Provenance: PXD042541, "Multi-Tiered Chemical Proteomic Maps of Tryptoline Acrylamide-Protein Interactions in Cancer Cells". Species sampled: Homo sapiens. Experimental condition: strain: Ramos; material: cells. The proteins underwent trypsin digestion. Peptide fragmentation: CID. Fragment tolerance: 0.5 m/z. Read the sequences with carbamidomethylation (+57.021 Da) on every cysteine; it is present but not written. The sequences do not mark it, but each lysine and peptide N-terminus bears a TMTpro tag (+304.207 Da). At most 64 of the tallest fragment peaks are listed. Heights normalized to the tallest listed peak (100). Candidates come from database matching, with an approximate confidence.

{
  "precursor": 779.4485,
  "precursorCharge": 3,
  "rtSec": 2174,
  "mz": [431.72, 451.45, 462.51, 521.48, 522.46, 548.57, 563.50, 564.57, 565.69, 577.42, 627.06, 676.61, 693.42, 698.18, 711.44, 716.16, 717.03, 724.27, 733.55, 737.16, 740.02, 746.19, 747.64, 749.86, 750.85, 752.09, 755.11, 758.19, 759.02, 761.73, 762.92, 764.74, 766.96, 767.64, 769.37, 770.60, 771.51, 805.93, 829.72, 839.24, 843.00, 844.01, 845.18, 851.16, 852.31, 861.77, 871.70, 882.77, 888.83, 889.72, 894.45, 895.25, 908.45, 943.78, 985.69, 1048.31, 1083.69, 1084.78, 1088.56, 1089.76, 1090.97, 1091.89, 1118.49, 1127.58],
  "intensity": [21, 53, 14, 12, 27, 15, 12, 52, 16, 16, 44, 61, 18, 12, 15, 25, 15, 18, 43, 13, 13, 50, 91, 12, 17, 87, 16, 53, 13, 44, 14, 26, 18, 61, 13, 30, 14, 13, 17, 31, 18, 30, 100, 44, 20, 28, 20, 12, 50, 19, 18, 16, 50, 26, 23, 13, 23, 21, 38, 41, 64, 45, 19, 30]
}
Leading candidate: TDKAEVVNGYEAK (0.99)
Elemental formula: C85[13C]21H173N19[15N]6O32 | Mass error: +1.4 ppm | Neutral mass: 2335.324 Da
What each peak is:
451.45: y1
522.46: y2
985.69: y6
521.48: b2
577.42: b5^2+
627.06: b6^2+
676.61: b7^2+
733.55: b8^2+
943.78: b12^2+
908.45: y11^2+ or b11^2+